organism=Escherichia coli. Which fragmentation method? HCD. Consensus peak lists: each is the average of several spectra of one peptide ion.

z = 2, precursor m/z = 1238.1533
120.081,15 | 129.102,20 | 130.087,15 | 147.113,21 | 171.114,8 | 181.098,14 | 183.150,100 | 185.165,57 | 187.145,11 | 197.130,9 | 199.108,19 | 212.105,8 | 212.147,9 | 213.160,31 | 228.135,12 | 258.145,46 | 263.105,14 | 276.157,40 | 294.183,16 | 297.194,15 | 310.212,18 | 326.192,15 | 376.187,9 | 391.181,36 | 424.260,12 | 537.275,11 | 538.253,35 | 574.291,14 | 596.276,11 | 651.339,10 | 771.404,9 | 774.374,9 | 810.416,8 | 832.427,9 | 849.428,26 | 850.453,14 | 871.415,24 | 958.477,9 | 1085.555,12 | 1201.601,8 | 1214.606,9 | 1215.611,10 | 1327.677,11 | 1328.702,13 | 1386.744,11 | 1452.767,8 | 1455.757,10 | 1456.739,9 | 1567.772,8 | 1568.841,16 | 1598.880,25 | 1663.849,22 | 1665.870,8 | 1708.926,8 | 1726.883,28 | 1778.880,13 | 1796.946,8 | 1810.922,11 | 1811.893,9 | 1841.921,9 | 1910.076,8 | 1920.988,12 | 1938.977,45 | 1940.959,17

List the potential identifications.
VIPLNPDGTLQLETLPTLFDEK + a sodium ion in place of a proton (+21.982 Da) (site open)
Assignment confidence: near certain

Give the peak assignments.
imm F at 120.081 | y1-H2O at 129.102 | y1-NH3 at 130.087 | y1 at 147.113 | int PT-CO at 171.114 | int PT-H2O at 181.098 | a2 at 185.165 | int PT at 199.108 | int NP at 212.105 | b2 at 213.160 | int LN at 228.135 | y2-H2O at 258.145 | int FD at 263.105 | y2 at 276.157 | b3 at 310.212 | int LFD at 376.187 | y3 at 391.181 | int PLNPD at 537.275 | y4 at 538.253 | int PTLFD at 574.291 | y5 at 651.339 | y7-NH3 at 832.427 | y7 at 849.428 | y10 at 1214.606 | y10 M+1 at 1215.611 | y11 at 1327.677 | y11 M+1 at 1328.702 | y12 at 1455.757 | y12 M+1 at 1456.739 | y13 at 1568.841 | y15 at 1726.883 | y16 at 1841.921 | y17 at 1938.977

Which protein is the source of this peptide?
Cysteine desulfurase (sufS, P77444), residues 143 to 164.

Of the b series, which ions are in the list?
b2 and b3.